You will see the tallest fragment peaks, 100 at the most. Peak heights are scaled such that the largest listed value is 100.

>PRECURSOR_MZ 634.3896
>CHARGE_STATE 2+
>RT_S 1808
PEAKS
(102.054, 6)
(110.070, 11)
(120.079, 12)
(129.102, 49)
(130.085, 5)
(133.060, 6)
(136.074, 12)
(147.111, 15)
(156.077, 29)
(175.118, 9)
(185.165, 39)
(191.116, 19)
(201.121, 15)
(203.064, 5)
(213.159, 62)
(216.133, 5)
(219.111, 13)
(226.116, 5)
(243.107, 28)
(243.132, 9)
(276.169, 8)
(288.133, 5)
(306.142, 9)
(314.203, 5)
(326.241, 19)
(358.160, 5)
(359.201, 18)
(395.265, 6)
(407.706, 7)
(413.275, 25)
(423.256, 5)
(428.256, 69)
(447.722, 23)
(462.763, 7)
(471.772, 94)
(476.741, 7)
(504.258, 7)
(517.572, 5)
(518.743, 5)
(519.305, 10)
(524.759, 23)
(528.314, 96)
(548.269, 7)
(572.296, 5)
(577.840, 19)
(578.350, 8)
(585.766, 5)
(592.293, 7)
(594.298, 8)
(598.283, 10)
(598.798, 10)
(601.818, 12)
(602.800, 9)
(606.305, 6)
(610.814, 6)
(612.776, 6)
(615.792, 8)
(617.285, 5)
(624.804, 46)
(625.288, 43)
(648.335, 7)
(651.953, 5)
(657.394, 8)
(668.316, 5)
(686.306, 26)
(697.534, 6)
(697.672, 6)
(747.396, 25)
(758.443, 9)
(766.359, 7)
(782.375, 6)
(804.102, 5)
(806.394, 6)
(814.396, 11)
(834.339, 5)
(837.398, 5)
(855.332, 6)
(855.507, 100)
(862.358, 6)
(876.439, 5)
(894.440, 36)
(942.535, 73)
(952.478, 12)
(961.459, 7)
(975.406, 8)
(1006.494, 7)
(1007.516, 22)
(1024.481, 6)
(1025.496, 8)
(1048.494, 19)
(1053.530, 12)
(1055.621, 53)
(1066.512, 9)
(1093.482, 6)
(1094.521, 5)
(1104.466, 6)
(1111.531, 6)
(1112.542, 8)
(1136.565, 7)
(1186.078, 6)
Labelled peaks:
- y_8, 855.51
- y_10++, 528.31
- y_9++, 471.77
- y_9, 942.54
- y_8++, 428.26
- b_2, 213.16
- y_10, 1055.62
- a_2, 185.17
- b_4, 413.28
- y_11++, 577.84
- b_3, 326.24
- y_3, 359.20
- int IS, 201.12
- y_10-H2O++, 519.31
- y_7, 758.44
- y_1, 175.12
- y_6, 657.39
- y_9-H2O++, 462.76
- b_4-H2O, 395.27
Shortlist:
* LVISPTGKLPSR	confident, 99%
Elemental formula: C57H102N16O16 | Theoretical neutral mass: 1266.7660 Da | Mass error: -1.0 ppm | Bond coverage: 8 of 11 | Precursor neutral mass: 1266.765 Da | Residues whose order the peaks leave open: G7-L9, P10-S11

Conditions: Conditions of this sample: run type: standard. Fragmentation technique: HCD. These are synthetic peptides, not a digest.